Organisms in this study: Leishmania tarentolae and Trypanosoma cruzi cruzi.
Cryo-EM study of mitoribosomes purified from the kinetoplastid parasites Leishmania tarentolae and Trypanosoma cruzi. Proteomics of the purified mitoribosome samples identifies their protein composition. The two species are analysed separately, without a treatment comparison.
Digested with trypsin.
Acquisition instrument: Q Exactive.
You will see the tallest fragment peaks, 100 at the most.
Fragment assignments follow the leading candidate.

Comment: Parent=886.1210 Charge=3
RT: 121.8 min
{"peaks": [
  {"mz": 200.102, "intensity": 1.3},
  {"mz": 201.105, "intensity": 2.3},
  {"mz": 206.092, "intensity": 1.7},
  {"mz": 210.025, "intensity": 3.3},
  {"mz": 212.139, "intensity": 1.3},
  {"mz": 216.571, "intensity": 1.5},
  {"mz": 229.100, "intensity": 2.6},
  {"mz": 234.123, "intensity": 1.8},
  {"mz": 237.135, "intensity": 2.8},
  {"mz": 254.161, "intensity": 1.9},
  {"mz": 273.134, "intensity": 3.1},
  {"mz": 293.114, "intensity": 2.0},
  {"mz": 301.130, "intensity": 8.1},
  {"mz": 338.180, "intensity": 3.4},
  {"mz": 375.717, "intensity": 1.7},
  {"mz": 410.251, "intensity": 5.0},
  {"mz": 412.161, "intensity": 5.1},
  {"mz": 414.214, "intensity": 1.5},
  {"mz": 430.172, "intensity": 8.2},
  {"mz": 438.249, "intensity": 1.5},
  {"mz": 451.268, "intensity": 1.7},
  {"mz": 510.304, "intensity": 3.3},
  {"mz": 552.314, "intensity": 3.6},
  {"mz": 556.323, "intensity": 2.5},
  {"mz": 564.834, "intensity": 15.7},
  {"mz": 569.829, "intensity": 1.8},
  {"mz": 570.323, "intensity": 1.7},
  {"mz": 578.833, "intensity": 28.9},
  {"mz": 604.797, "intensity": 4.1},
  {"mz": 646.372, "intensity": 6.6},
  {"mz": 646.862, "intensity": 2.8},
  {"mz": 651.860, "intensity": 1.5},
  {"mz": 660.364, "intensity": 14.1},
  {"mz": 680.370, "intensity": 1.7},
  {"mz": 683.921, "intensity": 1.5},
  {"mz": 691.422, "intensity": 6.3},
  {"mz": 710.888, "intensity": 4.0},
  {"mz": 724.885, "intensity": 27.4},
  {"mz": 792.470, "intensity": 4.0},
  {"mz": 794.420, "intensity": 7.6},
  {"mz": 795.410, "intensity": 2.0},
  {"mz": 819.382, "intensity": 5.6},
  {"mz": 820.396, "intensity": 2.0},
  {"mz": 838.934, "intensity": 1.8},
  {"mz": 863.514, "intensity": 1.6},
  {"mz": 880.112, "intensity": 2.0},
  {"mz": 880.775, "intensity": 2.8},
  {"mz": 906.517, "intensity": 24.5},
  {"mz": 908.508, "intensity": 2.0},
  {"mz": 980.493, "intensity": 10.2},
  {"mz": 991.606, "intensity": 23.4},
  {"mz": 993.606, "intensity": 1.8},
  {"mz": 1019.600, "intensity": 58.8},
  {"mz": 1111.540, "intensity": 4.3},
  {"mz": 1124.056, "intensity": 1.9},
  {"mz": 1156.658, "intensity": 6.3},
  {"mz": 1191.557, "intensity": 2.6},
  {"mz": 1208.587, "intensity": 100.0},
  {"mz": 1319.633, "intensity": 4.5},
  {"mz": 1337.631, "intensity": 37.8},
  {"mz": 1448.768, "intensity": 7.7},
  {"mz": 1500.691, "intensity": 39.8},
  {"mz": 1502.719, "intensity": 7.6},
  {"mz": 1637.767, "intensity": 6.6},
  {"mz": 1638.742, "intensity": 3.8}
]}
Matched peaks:
  338.18 y2
  451.27 y3
  552.31 y4
  680.37 y5
  794.42 y6
  980.49 y7
  1111.54 y8
  1208.59 y9
  604.80 y9^2
  1337.63 y10
  1500.69 y11
  1637.77 y12
  819.38 y12^2
  1124.06 y18^2
  410.25 b4
  691.42 b7
  792.47 b8
  906.52 b9
  1019.60 b10
  510.30 b10^2
  1156.66 b11
  578.83 b11^2
  660.36 b12^2
  1448.77 b13
  724.89 b13^2
  838.93 b15^2
  1191.56 y9-17
  1319.63 y10-18
  569.83 b11-18^2
  570.32 b11-17^2
  991.61 a10
  880.11 precursor-18^3
  201.11 PM-28 internal
  229.10 PM internal
  254.16 PR internal
  273.13 HY-28 internal
  293.11 YE internal
  301.13 HY internal
  412.16 HYE-18 internal
  414.21 LHY internal
  430.17 HYE internal
Top hit: GVPRPAITNLHYEPMWNQTLYR (prob. 99%)
Modifications: none
Calculated mass: 2655.3380 Da
Precursor error: +1.2 ppm
Share of listed intensity explained: 87%
Backbone bonds with an ion: 15 of 21
From protein: Uncharacterized protein (LtaPh_1612200, A0A640KCQ4)
Residues: 168-189
Taxon: Leishmania tarentolae
Neutral mass: 2655.341 Da
Stretches of unproven order: G1-R4, P5-I7, Y21-R22